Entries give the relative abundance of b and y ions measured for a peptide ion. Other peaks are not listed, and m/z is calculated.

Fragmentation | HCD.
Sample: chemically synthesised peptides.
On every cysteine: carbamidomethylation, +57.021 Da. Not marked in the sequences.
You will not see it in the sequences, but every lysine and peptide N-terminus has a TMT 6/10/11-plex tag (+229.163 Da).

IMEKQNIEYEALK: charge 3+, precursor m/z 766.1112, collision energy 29
343.254	56	b1
376.276	96	y1
474.295	14	b2
480.801	13	b4++
489.360	42	y2
544.831	14	b5++
560.397	38	y3
601.852	100	b6++
603.337	15	b3
658.394	27	b7++
689.440	35	y4
722.915	46	b8++
804.447	27	b9++
852.503	48	y5
868.968	48	b10++
904.487	43	b11++
961.029	14	b12++
977.540	26	y12++
981.545	47	y6
1094.630	15	y7
1202.697	32	b6

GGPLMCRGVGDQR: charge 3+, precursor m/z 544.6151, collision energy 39
175.119	28	y1
287.192	2	b1
303.178	100	y2
344.213	19	b2
394.212	1	y7++
441.266	2	b3
475.226	5	y4
501.265	6	b7++
529.775	4	b8++
554.350	23	b4
574.294	2	y5
579.310	3	b9++
607.820	4	b10++
631.316	11	y6
644.816	1	y11++
665.334	91	b11++
685.390	11	b5
729.363	5	b12++
787.417	5	y7
845.421	2	b6

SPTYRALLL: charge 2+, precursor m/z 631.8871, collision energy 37
132.102	7	y1
245.186	29	y2
317.202	100	b1
417.737	60	b5++
453.256	21	b6++
473.790	3	y8++
509.798	44	b7++
515.303	46	b3
566.340	50	b8++
585.408	5	y5
678.366	19	b4
748.472	6	y6
834.467	5	b5
849.519	6	y7
905.504	2	b6
946.572	83	y8
1018.588	3	b7
1131.672	2	b8